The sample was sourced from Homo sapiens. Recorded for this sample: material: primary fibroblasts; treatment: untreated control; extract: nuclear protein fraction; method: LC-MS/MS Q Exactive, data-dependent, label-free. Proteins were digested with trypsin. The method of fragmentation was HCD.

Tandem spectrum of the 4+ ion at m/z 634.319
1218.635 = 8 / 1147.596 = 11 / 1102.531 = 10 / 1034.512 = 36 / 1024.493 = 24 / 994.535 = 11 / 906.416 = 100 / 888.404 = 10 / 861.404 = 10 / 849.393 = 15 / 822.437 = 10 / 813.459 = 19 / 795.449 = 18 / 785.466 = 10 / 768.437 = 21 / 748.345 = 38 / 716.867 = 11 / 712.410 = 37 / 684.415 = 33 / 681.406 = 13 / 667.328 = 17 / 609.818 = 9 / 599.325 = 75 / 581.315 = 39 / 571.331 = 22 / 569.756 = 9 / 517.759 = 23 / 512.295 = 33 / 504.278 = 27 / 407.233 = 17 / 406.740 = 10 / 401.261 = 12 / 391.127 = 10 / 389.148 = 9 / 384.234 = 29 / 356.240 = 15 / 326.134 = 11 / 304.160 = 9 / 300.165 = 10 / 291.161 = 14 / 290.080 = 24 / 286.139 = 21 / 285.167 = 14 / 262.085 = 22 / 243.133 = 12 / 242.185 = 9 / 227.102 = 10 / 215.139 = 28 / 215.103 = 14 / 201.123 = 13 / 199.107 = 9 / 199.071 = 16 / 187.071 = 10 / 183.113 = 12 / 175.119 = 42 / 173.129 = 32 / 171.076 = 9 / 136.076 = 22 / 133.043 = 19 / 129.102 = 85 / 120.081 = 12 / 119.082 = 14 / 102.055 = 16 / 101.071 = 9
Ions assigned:
175.119  y1 +R
304.160  y2 +E
504.278  y4 +SL
748.345  y6 +N(deam)E
849.393  y7 +T
906.416  y8 +G
1034.512  y9 +K
517.759  y9++
1147.596  y10 +L
1218.635  y11 +A
609.818  y11++
667.328  y12++ +D
716.867  y13++ +V
861.404  y15++ +C(cam)E
285.167  b2 +RQ
384.234  b3 +V
512.295  b4 +Q
599.325  b5 +S
300.165  b5++
712.410  b6 +L
813.459  b7 +T
407.233  b7++
1102.531  b9 +C(cam)E
888.404  y8-H2O
581.315  b5-H2O
291.161  b5-H2O++
795.449  b7-H2O
356.240  a3
571.331  a5
684.415  a6
785.466  a7
173.129  SL-CO internal
183.113  SL-H2O internal
187.071  DA internal
201.123  SL internal
215.103  VD internal
215.139  LT internal
242.185  LK internal
243.133  LE internal
262.085  TC(cam) internal
286.139  VDA internal
290.080  C(cam)E internal
389.148  C(cam)EV internal
391.127  TC(cam)E internal
101.071  imm. Q
102.055  imm. E
133.043  imm. C(cam)
Potential peptides: {"RQVQSLTC(cam)EVDALKGTN(deam)ESLER": "99%"}
Mods: carbamidomethylation on C8 and deamidation on N17; Elemental formula: C103H176N32O40S; Monoisotopic mass: 2533.2442 Da; Explained intensity: 77%; Backbone bonds with an ion: 17 of 21; Order taken from the database: R1-Q2, C8-E9, N17-E18, S19-L20